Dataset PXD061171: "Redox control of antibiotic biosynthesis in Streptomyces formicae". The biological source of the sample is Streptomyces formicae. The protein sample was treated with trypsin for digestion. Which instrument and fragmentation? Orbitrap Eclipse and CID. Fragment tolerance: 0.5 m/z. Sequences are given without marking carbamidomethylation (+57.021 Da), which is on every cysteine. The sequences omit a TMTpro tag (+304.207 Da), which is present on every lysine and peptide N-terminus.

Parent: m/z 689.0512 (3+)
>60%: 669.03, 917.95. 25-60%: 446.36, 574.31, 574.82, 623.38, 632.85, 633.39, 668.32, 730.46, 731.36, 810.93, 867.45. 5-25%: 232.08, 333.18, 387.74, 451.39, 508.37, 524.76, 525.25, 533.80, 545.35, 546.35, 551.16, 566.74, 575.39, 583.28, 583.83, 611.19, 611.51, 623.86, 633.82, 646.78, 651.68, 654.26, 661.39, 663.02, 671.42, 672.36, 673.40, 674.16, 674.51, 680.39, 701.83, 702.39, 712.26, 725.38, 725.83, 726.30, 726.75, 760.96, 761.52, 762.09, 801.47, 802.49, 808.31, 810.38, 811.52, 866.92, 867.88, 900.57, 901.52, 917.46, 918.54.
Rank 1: SNQMSLTVVAGGAVITGR [high, 90%]
Modified residues: only the fixed ones
Formula: C81[13C]7H154N24[15N]2O28S
Calculated monoisotopic mass: 2064.1322 Da
Explained intensity: 34%
Bond coverage: 10 of 17
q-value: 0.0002
Source protein: Uncharacterized protein (KY5_6639c, A0A291QJF8)
Neutral mass: 2064.132 Da
Order not shown by the fragments: S1-L6, T7-V8, G17-R18
Assignments: 232.08 = y2+, 333.18 = y3+, 446.36 = y4+, 545.35 = y5+, 551.16 = y12++, 632.85 = b9++, 668.32 = b10++, 673.40 = y7+, 725.38 = b12++, 730.46 = y8+, 760.96 = b13++, 801.47 = y9+, 810.93 = b14++, 866.92 = b15++, 900.57 = y10+, 901.52 = y10+ M+1, 917.95 = b16++